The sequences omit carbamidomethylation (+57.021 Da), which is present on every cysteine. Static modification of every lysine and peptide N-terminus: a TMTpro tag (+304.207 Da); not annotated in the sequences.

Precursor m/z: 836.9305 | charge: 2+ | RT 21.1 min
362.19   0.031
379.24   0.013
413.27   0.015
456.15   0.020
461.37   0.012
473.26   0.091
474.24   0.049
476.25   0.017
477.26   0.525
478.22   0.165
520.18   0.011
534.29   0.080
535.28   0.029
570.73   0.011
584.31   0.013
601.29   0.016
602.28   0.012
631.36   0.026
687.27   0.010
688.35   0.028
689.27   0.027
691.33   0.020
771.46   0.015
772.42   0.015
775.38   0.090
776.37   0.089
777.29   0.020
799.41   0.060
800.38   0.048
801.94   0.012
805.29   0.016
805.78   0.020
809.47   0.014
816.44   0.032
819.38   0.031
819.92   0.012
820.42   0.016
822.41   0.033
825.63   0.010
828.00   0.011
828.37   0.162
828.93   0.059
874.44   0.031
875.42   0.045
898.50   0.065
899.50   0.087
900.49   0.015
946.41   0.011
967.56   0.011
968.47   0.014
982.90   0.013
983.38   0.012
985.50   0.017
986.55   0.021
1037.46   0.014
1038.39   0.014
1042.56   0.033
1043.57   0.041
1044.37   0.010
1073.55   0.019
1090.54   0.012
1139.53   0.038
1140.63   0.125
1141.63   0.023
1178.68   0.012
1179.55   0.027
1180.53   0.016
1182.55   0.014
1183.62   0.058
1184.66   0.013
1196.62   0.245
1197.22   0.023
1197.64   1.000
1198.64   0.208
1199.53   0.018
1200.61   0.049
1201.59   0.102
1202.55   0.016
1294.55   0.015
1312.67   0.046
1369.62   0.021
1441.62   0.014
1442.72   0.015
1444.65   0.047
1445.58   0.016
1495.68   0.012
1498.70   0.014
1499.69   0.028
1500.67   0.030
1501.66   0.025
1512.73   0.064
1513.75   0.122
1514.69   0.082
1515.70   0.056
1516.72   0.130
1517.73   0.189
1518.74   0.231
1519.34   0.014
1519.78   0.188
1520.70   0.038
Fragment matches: y5 = 473.26 | y7 +SQ = 688.35 | y8 +S = 775.38 | y9 +V = 874.44 | y11 +PA = 1042.56 | y12 +P = 1139.53 | y13 +G = 1196.62 | b1 +G = 362.19 | b2 +D = 477.26 | b3 +G = 534.29 | b4 +P = 631.36 | b6 +PA = 799.41 | b7 +V = 898.50 | b10 +SSQ = 1200.61 | y13-17 = 1179.55 | b10-17 = 1183.62 | b2 M+1 = 478.22 | b3 M+1 = 535.28 | y13-17 M+1 = 1180.53 | b10-17 M+1 = 1184.66
Sequence: GDGPPAVSSQPSGGR
P(correct): 99%
Theoretical neutral mass: 1671.8501 Da | Intensity explained: 29% | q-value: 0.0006 | Protein match: Isoform 2 of Myocyte-specific enhancer factor 2B (MEF2B, Q02080-2) | Protein positions: 283-297

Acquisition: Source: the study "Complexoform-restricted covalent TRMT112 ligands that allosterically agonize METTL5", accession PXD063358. The biological material was derived from Homo sapiens. Conditions of this sample: strain: Ramos; material: cells; extract: streptavidin enrichment of probe-labelled proteins (protein-directed ABPP); method: TMT multiplex, MS3, Orbitrap; multiplexed conditions: DMSO or competitors FWG-1A, FWG-1B, FWG-2A, FWG-2B (50 µM, 3 h) followed by alkyne probes FWG-3A, FWG-3B, FWG-4A, FWG-4B (10 µM, 1 h); fraction: 04. Protein digestion was performed with trypsin. Which fragmentation method? CID. MS2 resolution: low (0.5 m/z tolerance).